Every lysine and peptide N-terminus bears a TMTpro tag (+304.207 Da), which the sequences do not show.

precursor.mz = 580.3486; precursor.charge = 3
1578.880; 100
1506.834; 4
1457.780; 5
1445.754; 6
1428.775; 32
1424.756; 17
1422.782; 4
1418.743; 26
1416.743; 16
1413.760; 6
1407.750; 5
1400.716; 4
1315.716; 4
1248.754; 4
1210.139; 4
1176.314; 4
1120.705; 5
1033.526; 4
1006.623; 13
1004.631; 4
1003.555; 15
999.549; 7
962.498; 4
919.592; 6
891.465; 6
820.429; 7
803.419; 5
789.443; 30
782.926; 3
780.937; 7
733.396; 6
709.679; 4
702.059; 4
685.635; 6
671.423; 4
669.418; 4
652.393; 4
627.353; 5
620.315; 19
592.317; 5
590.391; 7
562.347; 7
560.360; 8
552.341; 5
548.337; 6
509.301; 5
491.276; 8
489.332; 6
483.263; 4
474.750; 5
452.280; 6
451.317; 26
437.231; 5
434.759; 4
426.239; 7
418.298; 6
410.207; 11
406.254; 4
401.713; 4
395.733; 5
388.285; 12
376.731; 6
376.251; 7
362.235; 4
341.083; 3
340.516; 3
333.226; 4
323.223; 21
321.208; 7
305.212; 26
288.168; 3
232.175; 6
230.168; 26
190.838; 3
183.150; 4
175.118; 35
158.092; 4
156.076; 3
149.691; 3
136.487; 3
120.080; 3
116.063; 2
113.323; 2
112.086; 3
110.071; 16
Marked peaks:
* 175.118 = y1+ +R
* 919.592 = y6+
* 1006.623 = y7+ +S
* 560.360 = y8++ +L
* 1248.754 = y9+ +E
* 362.235 = b1+ +G
* 491.276 = b2+ +E
* 620.315 = b3+ +E
* 733.396 = b4+ +L
* 820.429 = b5+ +S
* 891.465 = b6+ +A
* 962.498 = b7+ +A
* 1033.526 = b8+ +A
* 158.092 = y1-NH3+
* 590.391 = y2-NH3+
* 592.317 = a3+
* 112.086 = imm R-NH3
* 305.212 = intact tag
Proposed sequence: GEELSAAAVKR
Estimated confidence: 0.99
Could also be: n/a
Mods: only the fixed ones
Share of listed intensity explained: 22%
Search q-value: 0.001
Neutral mass: 1738.024 Da
Order not shown by the fragments: V9-K10

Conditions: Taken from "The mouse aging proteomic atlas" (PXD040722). Sample organism: Mus musculus. Tissue pulverised in liquid nitrogen; whole-tissue lysate in Laemmli buffer or low-soluble fraction after SDS/water washes; S-Trap trypsin digestion, TMT16plex labelling, high-pH RP fractionation; nano-LC C18 on Orbitrap Fusion Lumos, positive DDA. Recorded for this sample: strain: C57BL/6J; genotype: wild type; mixed in run: ages 6, 15, 24 and 30 months. Digest: trypsin. The mass spectrometer used for acquisition was Orbitrap Fusion Lumos.